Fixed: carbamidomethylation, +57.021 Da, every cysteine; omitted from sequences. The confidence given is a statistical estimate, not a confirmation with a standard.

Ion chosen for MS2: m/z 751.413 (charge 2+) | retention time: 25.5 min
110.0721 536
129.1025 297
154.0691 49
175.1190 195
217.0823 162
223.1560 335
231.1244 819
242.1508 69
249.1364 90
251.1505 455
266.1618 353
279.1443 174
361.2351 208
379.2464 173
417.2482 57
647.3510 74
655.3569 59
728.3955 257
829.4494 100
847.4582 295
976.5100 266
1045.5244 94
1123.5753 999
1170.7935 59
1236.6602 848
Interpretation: KHIFESINGSLTR (prob. 99%)
Modified residues: none | Elemental formula: C66H108N20O20 | Theoretical neutral mass: 1500.8049 Da | Matched intensity: 73% | Bonds covered: 6 of 12 | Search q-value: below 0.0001
Labelled peaks: 110.0721 immonium H | 175.1190 y1+ | 217.0823 int(ES) | 223.1560 int(HI-CO) | 249.1364 b2-NH3+ | 251.1505 int(HI) | 266.1618 b2+ | 361.2351 b3-H2O+ | 379.2464 b3+ | 647.3510 y6+ | 655.3569 b5+ | 829.4494 y8-H2O+ | 847.4582 y8+ | 976.5100 y9+ | 1123.5753 y10+ | 1236.6602 y11+

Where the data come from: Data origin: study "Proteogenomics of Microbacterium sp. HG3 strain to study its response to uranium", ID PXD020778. The sample was obtained from Microbacterium sp. Recorded for this sample: strain: HG3. Proteins were digested with trypsin. Which instrument? Q Exactive HF.